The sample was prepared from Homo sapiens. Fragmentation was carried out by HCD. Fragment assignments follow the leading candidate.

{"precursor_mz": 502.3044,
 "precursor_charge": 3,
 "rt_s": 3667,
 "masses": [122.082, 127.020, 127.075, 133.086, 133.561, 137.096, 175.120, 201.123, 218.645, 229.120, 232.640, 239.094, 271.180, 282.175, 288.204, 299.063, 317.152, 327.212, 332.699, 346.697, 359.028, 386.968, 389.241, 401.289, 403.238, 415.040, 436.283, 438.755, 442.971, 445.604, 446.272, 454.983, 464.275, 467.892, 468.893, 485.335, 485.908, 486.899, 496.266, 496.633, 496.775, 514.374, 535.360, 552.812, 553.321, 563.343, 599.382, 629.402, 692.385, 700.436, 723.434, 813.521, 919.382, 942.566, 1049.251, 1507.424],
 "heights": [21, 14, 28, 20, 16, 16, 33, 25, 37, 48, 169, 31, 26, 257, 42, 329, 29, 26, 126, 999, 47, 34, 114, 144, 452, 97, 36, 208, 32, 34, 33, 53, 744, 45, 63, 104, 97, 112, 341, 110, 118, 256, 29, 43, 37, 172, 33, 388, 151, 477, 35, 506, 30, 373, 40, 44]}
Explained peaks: 175.120 -> y_1, 201.123 -> int(VE-CO), 229.120 -> int(VE), 232.640 -> b_4 2+, 271.180 -> y_2-NH3, 282.175 -> b_5 2+, 288.204 -> y_2, 327.212 -> b_3, 346.697 -> b_6 2+, 401.289 -> y_3, 403.238 -> b_7 2+, 436.283 -> a_4, 438.755 -> b_8 2+, 464.275 -> b_4, 496.266 -> b_9 2+, 496.633 -> precursor-NH3 3+, 514.374 -> y_4, 552.812 -> b_10 2+, 563.343 -> b_5, 629.402 -> y_5, 692.385 -> b_6, 700.436 -> y_6, 813.521 -> y_7, 942.566 -> y_8
Sequences that fit:
* RLGHVELADLLLR, almost certain
Elemental formula: C67H117N21O18 | Calculated mass: 1503.8885 Da | Explained intensity: 76% | Organism: Homo sapiens | Measured neutral mass: 1503.891 Da